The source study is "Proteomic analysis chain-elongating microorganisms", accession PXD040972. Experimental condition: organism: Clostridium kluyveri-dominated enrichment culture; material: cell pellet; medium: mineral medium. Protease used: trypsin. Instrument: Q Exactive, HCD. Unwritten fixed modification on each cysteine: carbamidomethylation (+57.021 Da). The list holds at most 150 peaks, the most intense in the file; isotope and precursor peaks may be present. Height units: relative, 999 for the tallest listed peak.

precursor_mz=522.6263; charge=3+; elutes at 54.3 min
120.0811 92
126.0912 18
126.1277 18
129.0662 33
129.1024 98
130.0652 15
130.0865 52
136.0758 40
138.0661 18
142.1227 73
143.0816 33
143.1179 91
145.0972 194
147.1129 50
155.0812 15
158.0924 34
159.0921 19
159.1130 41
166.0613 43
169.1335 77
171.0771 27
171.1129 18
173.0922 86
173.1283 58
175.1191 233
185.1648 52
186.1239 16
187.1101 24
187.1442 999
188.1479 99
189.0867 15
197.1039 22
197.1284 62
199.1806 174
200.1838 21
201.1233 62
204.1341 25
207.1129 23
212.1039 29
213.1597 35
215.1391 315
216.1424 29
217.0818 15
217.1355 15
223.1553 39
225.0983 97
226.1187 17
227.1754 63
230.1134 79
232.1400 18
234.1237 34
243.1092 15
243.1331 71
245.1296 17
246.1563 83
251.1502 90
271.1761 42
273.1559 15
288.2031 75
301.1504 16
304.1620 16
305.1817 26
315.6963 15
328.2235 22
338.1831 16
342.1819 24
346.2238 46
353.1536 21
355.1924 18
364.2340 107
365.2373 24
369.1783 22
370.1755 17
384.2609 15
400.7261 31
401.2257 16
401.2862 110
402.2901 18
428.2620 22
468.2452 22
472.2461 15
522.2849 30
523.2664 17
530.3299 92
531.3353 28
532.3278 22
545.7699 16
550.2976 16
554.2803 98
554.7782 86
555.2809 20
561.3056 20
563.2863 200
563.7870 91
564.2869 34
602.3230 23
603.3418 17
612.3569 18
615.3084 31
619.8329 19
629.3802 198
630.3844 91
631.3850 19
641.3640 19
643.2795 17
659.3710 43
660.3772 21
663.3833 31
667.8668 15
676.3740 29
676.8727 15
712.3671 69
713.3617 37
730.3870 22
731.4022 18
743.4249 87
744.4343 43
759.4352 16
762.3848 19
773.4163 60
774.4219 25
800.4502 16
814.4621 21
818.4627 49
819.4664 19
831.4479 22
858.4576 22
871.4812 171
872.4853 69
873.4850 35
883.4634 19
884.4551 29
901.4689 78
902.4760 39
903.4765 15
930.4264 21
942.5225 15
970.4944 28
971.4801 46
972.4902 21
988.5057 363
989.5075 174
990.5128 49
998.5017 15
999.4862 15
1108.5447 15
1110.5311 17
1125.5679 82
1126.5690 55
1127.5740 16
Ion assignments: y1-NH3 at 158.0924 | y1 at 175.1191 | a2 at 187.1442 | a2 13C at 188.1479 | int. HS-CO at 197.1039 | b2-H2O at 197.1284 | int. LI-CO at 199.1806 | int. LI-CO 13C at 200.1838 | b2 at 215.1391 | b2 13C at 216.1424 | int. IH-CO at 223.1553 | int. HS at 225.0983 | int. LI at 227.1754 | int. QN at 243.1092 | int. EI at 243.1331 | int. IH at 251.1502 | y2-NH3 at 271.1761 | y2 at 288.2031 | b3 at 328.2235 | int. IHS at 338.1831 | int. IIH at 364.2340 | int. IIH 13C at 365.2373 | y3-NH3 at 384.2609 | y3 at 401.2862 | y3 13C at 402.2901 | y4 at 530.3299 | y4 13C at 531.3353 | y9-H2O++ at 554.2803 | y9-H2O++ 13C at 554.7782 | y9-H2O++ 13C2 at 555.2809 | y9++ at 563.2863 | y9++ 13C at 563.7870 | y9++ 13C2 at 564.2869 | y10++ at 619.8329 | y5-H2O at 641.3640 | y5 at 659.3710 | y5 13C at 660.3772 | y11++ at 676.3740 | y11++ 13C at 676.8727 | y6 at 773.4163 | y6 13C at 774.4219 | y7-H2O at 883.4634 | y7-NH3 at 884.4551 | y7 at 901.4689 | y7 13C at 902.4760 | y7 13C2 at 903.4765 | y8-H2O at 970.4944 | y8-NH3 at 971.4801 | y8-NH3 13C at 972.4902 | y8 at 988.5057 | y8 13C at 989.5075 | y8 13C2 at 990.5128 | y9-NH3 at 1108.5447 | y9 at 1125.5679 | y9 13C at 1126.5690 | y9 13C2 at 1127.5740
Candidate: TLIIHSQNEEIIR, 99%
Precursor error: -0.1 ppm
Stretches of unproven order: T1-L2